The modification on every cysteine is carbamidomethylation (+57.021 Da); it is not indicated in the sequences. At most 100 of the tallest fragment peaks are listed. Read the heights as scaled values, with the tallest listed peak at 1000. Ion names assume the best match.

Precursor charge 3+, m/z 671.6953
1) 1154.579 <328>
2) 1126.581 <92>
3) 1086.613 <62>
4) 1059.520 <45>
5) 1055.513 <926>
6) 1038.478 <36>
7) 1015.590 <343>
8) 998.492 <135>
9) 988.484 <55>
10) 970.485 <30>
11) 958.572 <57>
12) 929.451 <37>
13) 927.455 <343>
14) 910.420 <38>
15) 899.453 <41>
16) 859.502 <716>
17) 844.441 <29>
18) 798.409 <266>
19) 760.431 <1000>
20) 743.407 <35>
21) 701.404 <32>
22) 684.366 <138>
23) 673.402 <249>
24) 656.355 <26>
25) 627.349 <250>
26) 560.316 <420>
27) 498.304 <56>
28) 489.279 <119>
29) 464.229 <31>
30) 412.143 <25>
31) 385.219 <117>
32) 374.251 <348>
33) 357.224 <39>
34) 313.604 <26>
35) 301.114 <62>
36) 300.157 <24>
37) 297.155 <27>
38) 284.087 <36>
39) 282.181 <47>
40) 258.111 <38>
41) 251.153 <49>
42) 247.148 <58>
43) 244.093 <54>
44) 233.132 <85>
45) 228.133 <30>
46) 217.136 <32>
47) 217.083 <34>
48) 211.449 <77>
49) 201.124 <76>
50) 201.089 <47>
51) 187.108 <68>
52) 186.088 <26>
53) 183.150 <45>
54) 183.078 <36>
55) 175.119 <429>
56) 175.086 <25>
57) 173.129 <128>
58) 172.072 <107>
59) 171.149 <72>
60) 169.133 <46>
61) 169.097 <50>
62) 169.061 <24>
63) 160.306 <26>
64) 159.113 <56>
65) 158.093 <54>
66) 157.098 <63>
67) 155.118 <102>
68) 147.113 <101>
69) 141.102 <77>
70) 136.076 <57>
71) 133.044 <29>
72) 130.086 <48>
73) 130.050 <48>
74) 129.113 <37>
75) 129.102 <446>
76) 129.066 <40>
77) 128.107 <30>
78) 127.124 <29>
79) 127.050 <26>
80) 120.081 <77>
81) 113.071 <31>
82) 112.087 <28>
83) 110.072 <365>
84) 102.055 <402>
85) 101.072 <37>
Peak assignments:
m/z 175.119: y1
m/z 374.251: y3
m/z 489.279: y4
m/z 560.316: y5
m/z 673.402: y6
m/z 760.431: y7
m/z 859.502: y8
m/z 958.572: y9
m/z 1015.590: y10
m/z 385.219: b3
m/z 498.304: b4
m/z 627.349: b5
m/z 684.366: b6
m/z 798.409: b7
m/z 927.455: b8
m/z 464.229: b8++
m/z 998.492: b9
m/z 1055.513: b10
m/z 1154.579: b11
m/z 158.093: y1-NH3
m/z 743.407: y7-NH3
m/z 656.355: y13-H2O++
m/z 910.420: b8-NH3
m/z 1038.478: b10-NH3
m/z 129.113: a1
m/z 357.224: a3
m/z 899.453: a8
m/z 1126.581: a11
m/z 101.072: internal AG-CO
m/z 129.066: internal AG
m/z 129.102: internal GV-CO
m/z 157.098: internal GV
m/z 159.113: internal VS-CO
m/z 169.097: internal VS-H2O
m/z 172.072: internal GN
m/z 173.129: internal SL-CO
m/z 183.078: internal EA-H2O
m/z 187.108: internal VS
m/z 201.089: internal EA
m/z 201.124: internal SL
m/z 228.133: internal AGV
m/z 244.093: internal NE
m/z 258.111: internal EAG
m/z 300.157: internal LEG
m/z 301.114: internal EGN
m/z 102.055: immonium E
m/z 112.087: immonium R-NH3
Leading candidate: RLDLEGNEAGVVSLADAKR
Confidence: confident, 99%
Chemical formula: C84H145N27O30
Explained intensity: 80%
Bond coverage: 15 of 18
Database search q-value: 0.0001
Observed mass: 2012.064 Da

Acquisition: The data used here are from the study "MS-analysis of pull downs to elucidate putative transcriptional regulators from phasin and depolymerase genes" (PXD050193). Sample: Cupriavidus necator H16. Sample conditions: strain: Re2058/pCB113 (derived from H16); material: promoter pull-down eluate from crude protein extract; medium: mineral salts medium with canola oil and urea; treatment: promoter DNA pull-down. Protein cleavage by trypsin. Spectra were acquired on Q Exactive HF. Where isotope peaks gave a fragment's charge, it was converted to its singly charged m/z.